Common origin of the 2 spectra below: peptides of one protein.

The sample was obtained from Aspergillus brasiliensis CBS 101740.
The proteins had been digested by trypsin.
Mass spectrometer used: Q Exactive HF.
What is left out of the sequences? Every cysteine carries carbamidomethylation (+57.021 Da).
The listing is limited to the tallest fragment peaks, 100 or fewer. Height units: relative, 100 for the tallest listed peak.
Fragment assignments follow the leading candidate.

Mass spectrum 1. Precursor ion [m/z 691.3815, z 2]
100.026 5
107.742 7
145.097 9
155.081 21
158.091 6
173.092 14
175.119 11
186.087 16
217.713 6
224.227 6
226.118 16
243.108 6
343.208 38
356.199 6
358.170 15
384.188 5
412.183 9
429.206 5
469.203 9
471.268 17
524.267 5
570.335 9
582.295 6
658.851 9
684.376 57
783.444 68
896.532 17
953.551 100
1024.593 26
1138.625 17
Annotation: y1 at 175.119 | y3 at 343.208 | y4 at 471.268 | y5 at 570.335 | y6 at 684.376 | y7 at 783.444 | y8 at 896.532 | y9 at 953.551 | y10 at 1024.593 | y11 at 1138.625 | b2 at 173.092 | b4 at 358.170 | b5 at 429.206 | y1-17 at 158.091 | b2-18 at 155.081 | b3-18 at 226.118 | b5-17 at 412.183 | b6-17 at 469.203 | a2 at 145.097 | int(AN) at 186.087 | int(NAG) at 243.108
Match: ATANAGLVNVQPAR
Certainty: almost certain
Next best: none

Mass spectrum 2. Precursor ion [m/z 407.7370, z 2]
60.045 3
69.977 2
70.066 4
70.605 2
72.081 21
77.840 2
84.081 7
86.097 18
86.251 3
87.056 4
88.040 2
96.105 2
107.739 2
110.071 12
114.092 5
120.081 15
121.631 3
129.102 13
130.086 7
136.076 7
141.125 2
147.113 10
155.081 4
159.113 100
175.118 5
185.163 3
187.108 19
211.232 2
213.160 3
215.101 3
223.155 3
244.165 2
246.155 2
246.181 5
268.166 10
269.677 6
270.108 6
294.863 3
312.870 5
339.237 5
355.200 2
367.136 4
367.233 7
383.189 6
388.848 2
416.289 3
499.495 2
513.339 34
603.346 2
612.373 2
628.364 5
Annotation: y1 at 147.113 | y2 at 246.181 | y4 at 416.289 | y5 at 513.339 | y6 at 628.364 | b2 at 187.108 | y1-18 at 129.102 | y1-17 at 130.086 | a1 at 60.045 | a2 at 159.113 | int(PG) at 155.081 | int(LV-28) at 185.163 | int(LV) at 213.160 | int(VD) at 215.101 | int(PGL) at 268.166 | int(DPG) at 270.108 | int(PGLV) at 367.233 | int(DPGL) at 383.189 | immonium P at 70.066 | immonium V at 72.081 | immonium K-17 at 84.081 | immonium L/I at 86.097 | immonium D at 88.040
Match: SVDPGLVK
Certainty: almost certain
Next best: none

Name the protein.
Band 7 domain-containing protein (ASPBRDRAFT_26418, A0A1L9UWD1).

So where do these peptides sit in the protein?
ATANAGLVNVQPAR (24-37), SVDPGLVK (109-116).

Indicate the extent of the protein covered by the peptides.
Of 345 residues, they cover 22 (6%).